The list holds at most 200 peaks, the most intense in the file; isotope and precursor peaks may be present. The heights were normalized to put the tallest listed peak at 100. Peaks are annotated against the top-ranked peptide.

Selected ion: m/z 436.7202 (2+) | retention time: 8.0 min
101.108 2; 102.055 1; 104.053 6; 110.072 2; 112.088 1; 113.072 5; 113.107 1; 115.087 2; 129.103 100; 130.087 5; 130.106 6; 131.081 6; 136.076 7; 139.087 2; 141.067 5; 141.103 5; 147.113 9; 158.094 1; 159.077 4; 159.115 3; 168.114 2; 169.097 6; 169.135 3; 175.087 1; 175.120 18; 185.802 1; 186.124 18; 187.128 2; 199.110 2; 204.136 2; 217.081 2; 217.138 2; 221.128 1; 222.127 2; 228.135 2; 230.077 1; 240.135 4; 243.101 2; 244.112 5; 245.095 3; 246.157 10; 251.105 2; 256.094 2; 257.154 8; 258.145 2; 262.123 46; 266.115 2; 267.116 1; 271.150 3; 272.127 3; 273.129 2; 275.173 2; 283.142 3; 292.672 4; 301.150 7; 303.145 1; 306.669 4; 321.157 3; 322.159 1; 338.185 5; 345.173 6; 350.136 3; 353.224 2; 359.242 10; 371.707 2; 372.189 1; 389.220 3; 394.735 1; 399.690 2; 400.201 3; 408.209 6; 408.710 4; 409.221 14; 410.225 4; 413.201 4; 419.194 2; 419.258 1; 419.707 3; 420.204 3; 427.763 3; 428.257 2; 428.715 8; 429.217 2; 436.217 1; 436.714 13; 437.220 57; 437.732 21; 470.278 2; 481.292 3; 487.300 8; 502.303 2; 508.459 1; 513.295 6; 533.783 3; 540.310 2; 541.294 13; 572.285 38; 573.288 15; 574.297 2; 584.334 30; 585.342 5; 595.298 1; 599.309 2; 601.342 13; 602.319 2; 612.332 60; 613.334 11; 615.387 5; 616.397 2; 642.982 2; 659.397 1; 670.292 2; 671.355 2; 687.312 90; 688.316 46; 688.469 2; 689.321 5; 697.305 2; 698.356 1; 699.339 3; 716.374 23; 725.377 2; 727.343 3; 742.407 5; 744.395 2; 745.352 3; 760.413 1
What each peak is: {"175.120": "y1", "338.185": "y2", "409.221": "y3", "572.285": "y4", "687.312": "y5", "408.209": "y6^2", "186.124": "b2", "301.150": "b3", "158.094": "y1-17", "321.157": "y2-17", "670.292": "y5-17", "399.690": "y6-17^2", "168.114": "b2-18", "169.097": "b2-17", "283.142": "b3-18", "350.136": "internal DYA", "101.108": "K immonium", "112.088": "R-17 immonium", "136.076": "Y immonium", "187.128": "b2 isotope", "322.159": "y2-17 isotope", "408.710": "y6^2 isotope", "410.225": "y3 isotope", "573.288": "y4 isotope", "688.316": "y5 isotope", "689.321": "y5 2nd isotope"}
Proposed peptides:
1. GKDYAYR: secure, 99%
Modified residues: none | Calculated mass: 871.4188 Da | Error: +8.0 ppm | Matched intensity: 32% | Cleavages seen: 6 of 6 | From protein: Glycosyltransferase 2-like domain-containing protein (DVU_0552, Q72EM5) | Species: Nitratidesulfovibrio vulgaris | Neutral mass: 871.426 Da | Stretches of unproven order: none

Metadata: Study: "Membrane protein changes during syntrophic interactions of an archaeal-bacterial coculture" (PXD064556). The study's record names Nitratidesulfovibrio vulgaris str. Hildenborough and Methanococcus maripaludis S2. Experimental condition: material: whole cells; medium: CCMA medium, anaerobic, 37 °C; time: stationary phase. The peptides result from digestion with trypsin. Spectra were acquired by HCD fragmentation; the instrument was Orbitrap Exploris 480.